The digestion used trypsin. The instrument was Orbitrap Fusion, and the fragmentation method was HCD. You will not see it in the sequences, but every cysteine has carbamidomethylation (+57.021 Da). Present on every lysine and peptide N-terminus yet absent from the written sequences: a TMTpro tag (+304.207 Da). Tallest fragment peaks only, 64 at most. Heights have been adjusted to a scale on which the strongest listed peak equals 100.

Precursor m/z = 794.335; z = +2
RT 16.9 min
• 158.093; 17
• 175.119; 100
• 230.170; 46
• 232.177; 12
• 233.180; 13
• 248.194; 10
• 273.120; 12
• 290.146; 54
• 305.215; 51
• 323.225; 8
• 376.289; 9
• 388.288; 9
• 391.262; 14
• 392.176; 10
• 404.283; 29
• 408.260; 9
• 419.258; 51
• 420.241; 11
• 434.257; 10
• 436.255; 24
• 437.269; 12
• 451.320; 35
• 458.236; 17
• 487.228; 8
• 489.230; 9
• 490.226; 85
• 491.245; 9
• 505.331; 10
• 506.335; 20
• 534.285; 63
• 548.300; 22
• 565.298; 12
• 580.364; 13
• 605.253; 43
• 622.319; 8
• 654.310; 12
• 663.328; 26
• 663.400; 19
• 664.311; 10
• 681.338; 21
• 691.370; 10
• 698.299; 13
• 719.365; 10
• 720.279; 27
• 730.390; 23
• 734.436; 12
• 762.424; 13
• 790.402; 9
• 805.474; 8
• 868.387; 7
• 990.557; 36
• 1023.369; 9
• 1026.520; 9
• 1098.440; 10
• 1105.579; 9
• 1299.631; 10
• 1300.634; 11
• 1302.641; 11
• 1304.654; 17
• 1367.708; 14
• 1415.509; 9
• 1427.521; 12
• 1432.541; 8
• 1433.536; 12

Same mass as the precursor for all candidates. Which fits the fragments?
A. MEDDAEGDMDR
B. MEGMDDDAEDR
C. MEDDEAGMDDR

Choice B (MEGMDDDAEDR). Matching b and y ions: 5 for A, 11 for B and 5 for C.

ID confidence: 99%
Ions assigned: y1 175.119 | y4 490.226 | y2 290.146 | whole tag 305.215 | y5 605.253 | y6 720.279 | b1 436.255 | y1-NH3 158.093 | y2-NH3 273.120 | b2 565.298 | b7 1098.440 | y9 1023.369 | a1 408.260 | b3 622.319 | b5 868.387